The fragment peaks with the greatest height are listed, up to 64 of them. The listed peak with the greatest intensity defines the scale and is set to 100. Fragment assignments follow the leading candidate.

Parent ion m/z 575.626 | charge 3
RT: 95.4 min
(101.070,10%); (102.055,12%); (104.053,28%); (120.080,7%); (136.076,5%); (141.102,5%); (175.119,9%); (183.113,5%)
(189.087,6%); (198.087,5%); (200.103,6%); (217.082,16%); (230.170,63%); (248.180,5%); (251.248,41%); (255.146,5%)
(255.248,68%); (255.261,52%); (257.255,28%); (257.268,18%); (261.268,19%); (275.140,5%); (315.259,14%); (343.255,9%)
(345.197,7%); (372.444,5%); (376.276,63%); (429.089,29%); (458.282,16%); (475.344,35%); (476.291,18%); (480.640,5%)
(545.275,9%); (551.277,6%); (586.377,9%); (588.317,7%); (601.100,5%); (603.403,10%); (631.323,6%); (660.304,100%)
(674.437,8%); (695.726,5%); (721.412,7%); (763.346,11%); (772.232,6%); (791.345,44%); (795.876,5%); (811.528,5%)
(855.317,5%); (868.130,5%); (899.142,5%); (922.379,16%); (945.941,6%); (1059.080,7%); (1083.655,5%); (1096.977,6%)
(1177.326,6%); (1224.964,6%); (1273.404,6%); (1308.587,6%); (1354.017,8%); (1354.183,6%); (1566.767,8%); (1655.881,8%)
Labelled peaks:
376.276 → y1+
475.344 → y2+
603.403 → y3+
674.437 → y4+
545.275 → b3+
660.304 → b4+
791.345 → b5+
922.379 → b6+
586.377 → y3-NH3+
763.346 → a5+
101.070 → immonium Q
102.055 → immonium E
104.053 → immonium M
230.170 → tag ion
Interpretation: [+229.1629]-GEEDMMEAQVK[+229.1629]
Assignment confidence: near certain
Modifications: a TMT 6/10/11-plex tag on the N-terminus and a TMT 6/10/11-plex tag on K11
Calculated monoisotopic mass: 1723.8527 Da
Explained intensity: 43%
Cleavages seen: 8 of 10
Neutral mass: 1723.856 Da

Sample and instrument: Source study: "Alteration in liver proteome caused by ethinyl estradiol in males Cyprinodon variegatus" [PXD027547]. Organism of origin: Cyprinodon variegatus. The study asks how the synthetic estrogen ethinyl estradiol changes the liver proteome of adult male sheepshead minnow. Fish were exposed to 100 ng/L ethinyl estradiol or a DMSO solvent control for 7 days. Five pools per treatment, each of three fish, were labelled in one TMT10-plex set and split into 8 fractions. Protease: trypsin. The mass spectrometer used for acquisition was LTQ Orbitrap Elite.